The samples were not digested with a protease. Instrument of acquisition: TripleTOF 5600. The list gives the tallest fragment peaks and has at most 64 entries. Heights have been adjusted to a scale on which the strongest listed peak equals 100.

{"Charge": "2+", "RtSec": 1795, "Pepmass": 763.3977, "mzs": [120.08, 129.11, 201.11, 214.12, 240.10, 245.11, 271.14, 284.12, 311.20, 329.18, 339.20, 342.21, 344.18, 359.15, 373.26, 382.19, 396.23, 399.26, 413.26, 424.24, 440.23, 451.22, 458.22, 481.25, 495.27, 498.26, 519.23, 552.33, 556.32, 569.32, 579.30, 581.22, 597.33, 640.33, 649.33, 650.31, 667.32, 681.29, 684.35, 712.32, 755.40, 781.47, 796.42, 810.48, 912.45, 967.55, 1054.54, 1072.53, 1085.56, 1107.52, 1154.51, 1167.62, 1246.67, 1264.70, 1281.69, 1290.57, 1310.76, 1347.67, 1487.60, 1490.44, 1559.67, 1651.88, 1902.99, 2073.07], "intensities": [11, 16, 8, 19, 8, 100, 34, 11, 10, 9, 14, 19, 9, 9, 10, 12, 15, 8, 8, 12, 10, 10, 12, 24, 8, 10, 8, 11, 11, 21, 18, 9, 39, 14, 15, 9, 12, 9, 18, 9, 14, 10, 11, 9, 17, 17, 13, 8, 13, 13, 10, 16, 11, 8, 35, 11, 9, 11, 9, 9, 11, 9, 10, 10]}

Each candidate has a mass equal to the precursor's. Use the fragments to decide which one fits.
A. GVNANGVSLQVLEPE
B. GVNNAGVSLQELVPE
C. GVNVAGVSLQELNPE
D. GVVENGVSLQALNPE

C: GVNVAGVSLQELNPE.

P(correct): 99%
Peak identities: y2 at 245.11 | b7 at 597.33 | b13 at 1281.69 | b3 at 271.14 | b6-NH3 at 481.25 | b8 at 684.35 | b12 at 1167.62 | y10 at 1085.56 | b11 at 1054.54 | internal SLQE at 458.22 | b8-NH3 at 667.32 | b6 at 498.26 | y3 at 359.15 | internal SLQ at 329.18 | y6-NH3 at 712.32